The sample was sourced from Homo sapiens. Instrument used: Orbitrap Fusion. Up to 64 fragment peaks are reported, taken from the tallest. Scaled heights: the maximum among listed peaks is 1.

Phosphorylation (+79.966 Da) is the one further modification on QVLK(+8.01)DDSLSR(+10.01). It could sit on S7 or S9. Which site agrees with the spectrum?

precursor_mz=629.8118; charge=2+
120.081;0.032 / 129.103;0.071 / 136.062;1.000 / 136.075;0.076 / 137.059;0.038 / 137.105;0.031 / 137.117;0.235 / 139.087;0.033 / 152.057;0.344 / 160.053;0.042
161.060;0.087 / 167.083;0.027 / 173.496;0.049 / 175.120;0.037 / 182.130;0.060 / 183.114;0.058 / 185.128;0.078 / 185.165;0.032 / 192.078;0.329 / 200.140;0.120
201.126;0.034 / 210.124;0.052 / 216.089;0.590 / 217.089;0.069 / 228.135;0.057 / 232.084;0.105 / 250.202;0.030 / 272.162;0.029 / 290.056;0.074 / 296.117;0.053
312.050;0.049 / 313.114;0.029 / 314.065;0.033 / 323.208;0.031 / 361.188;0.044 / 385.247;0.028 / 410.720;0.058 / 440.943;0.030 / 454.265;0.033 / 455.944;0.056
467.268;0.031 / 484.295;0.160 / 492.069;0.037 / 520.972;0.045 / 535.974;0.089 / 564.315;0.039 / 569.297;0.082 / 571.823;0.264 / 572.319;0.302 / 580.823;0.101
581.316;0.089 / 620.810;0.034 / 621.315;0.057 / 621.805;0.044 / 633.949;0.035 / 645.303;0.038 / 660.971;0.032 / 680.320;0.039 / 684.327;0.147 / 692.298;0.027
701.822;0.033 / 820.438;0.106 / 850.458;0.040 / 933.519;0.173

Judged by y2+ at 272.162 and y3+ at 385.247, the fit is to S7 and not to S9. The location is S7: QVLK(+8.01)DDS(+79.97)LSR(+10.01).

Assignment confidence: 0.99
Matched peaks:
y1+	185.128
y2+	272.162
y3+	385.247
b2+	228.135
y4-H3PO4+	454.265
y5-H3PO4+	569.297
y6-H3PO4+	684.327
y7-H3PO4+	820.438
y7-H3PO4++	410.720
y8-H3PO4+	933.519
y8-H3PO4++	467.268
b2-H2O+	210.124
b3-H2O+	323.208
a2+	200.140
prec-H3PO4++	580.823
prec-H2O++	620.810
prec-NH3++	621.315
prec-H3PO4++ iso1	581.316